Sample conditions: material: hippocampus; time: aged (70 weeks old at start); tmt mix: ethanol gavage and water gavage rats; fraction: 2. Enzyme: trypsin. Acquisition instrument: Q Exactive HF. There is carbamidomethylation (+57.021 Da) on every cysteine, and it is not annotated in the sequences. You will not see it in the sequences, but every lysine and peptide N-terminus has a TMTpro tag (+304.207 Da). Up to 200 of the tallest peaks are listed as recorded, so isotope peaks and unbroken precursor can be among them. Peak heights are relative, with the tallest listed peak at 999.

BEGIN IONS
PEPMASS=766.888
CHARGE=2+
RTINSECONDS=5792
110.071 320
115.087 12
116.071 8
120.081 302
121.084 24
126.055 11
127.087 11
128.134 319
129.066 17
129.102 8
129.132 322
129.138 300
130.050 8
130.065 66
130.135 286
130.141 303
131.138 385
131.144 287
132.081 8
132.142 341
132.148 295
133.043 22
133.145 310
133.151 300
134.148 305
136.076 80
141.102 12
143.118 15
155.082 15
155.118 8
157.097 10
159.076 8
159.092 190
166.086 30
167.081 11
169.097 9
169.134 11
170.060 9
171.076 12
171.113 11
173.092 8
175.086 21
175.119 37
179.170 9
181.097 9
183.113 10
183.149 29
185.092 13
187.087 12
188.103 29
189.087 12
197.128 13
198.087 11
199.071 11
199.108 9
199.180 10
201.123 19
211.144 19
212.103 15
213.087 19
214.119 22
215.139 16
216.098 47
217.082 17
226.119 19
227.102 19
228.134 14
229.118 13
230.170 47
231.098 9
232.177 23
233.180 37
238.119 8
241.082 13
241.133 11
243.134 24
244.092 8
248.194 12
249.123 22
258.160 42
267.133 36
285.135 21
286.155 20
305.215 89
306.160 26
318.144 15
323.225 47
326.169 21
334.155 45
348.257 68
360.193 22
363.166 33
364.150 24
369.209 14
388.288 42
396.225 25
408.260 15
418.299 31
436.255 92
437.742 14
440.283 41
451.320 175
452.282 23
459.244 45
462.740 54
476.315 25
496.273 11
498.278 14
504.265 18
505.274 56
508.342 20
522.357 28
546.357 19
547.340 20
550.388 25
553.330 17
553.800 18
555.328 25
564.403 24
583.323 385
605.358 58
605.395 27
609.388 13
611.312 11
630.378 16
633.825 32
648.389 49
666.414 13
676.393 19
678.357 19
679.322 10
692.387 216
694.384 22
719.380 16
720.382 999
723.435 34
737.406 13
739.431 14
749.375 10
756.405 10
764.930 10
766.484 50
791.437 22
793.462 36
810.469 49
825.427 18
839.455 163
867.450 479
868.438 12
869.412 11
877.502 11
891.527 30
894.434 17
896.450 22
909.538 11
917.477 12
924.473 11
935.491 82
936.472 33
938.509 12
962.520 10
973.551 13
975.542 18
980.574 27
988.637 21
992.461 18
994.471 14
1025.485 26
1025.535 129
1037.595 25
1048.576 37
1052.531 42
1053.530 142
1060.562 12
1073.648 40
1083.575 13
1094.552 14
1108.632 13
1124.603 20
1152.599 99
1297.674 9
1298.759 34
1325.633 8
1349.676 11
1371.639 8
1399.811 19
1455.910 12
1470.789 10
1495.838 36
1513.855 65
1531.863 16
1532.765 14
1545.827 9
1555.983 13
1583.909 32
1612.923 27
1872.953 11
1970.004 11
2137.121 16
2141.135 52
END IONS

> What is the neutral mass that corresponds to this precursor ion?
The expression (m/z − 1.00728) × 2 evaluates to 1531.761 Da.

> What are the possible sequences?
MFHFWVNTF, 0.99

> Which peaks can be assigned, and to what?
110.071 (imm(H)), 120.081 (imm(F)), 121.084 (imm(F) isotope), 128.134 (reporter ion), 129.132 (reporter ion), 129.138 (reporter ion), 130.135 (reporter ion), 130.141 (reporter ion), 131.138 (reporter ion), 131.144 (reporter ion), 132.142 (reporter ion), 132.148 (reporter ion), 133.145 (reporter ion), 133.151 (reporter ion), 134.148 (reporter ion), 159.092 (imm(W)), 166.086 (y1), 188.103 (internal NT-CO), 198.087 (internal NT-H2O), 214.119 (internal VN), 216.098 (internal NT), 249.123 (y2-H2O), 258.160 (internal WV-CO), 267.133 (y2), 285.135 (internal FH), 286.155 (internal WV), 305.215 (cleaved tag), 306.160 (internal FW-CO), 334.155 (internal FW), 363.166 (y3-H2O), 364.150 (y3-NH3), 408.260 (a1), 436.255 (b1), 555.328 (a2), 583.323 (b2), 633.825 (b7++), 692.387 (a3), 720.382 (b3), 839.455 (a4), 867.450 (b4), 1025.535 (a5), 1053.530 (b5), 1124.603 (a6), 1152.599 (b6), 1349.676 (b8-H2O), 1532.765 (precursor)